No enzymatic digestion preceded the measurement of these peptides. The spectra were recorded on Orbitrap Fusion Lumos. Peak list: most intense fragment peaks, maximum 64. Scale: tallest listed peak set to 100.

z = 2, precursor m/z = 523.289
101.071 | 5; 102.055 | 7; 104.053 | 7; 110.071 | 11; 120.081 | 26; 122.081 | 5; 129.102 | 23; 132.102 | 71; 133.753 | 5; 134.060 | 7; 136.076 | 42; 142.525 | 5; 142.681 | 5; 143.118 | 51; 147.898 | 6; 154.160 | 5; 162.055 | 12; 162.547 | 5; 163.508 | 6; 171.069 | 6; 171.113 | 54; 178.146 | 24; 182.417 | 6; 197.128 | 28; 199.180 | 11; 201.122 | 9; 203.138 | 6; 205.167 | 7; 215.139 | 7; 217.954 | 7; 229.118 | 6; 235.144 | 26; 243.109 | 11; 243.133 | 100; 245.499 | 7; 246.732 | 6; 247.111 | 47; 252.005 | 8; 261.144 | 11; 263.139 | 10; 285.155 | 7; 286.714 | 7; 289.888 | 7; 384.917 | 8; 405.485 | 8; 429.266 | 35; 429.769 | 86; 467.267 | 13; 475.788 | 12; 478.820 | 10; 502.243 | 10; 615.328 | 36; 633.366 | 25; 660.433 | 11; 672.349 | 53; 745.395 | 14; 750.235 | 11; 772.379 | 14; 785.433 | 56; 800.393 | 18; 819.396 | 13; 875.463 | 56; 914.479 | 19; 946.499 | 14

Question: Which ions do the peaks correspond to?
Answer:
imm Q 101.071
imm E 102.055
imm M 104.053
y1+ 132.102
a2+ 143.118
b2+ 171.113
internal-NQ 243.109
y2-H2O+ 243.133
y2+ 261.144
b3+ 285.155
internal-NQKM 502.243
y5+ 633.366
b6+ 672.349
b7+ 785.433
y7+ 875.463
b8+ 914.479
y8+ 946.499

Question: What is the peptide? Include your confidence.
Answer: VANQKMIEL (near certain)

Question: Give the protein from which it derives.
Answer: HEAT repeat-containing protein 1 (HEATR1, Q9H583), residues 659 to 667.